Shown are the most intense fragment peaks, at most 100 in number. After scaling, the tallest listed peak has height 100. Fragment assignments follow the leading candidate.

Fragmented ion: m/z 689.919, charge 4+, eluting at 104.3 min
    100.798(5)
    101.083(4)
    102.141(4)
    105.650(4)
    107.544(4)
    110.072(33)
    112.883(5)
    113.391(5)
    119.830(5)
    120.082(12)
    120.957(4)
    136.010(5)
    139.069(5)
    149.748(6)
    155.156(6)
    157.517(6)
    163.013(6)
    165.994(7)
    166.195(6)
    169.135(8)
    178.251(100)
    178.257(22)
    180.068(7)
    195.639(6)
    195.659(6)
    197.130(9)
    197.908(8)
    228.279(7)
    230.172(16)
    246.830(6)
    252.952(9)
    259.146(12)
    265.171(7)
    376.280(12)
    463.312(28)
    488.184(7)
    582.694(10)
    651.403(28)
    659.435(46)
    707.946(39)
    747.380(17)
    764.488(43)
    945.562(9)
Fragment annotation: imm H at 110.07, imm F at 120.08, internal PV-CO at 169.14, internal PV at 197.13, tag ion at 230.17, y1 at 376.28, y2 at 463.31, b7^2 at 651.40, y4 at 659.44, b8^2 at 707.95, b9^2 at 764.49, y7 at 945.56
ID: [TMT6plex]-VELK[TMT6plex]PEFIIHFGQTPVSK[TMT6plex]
Confidence in the match: 0.90
PTMs: a TMT 6/10/11-plex tag on the N-terminus, a TMT 6/10/11-plex tag on K4 and a TMT 6/10/11-plex tag on K18
Share of listed intensity explained: 48%
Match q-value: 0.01
Protein match: 2-succinyl-5-enolpyruvyl-6-hydroxy-3-cyclohexene-1-carboxylate synthase (menD, B8FTY8)
Position in protein: 268-285
Precursor neutral mass: 2755.647 Da
Stretches of unproven order: V1-F7, H10-F11, G12-T14, P15-V16

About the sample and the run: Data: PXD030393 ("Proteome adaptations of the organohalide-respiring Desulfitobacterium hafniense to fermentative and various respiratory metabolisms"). organism=Desulfitobacterium hafniense DCB-2. Recorded for this sample: strain: DCB-2; material: cells; extract: OFF-Gel peptide fraction; fraction: 09. Enzyme used for proteolysis: trypsin. Spectra were recorded on Orbitrap Fusion Lumos using HCD fragmentation.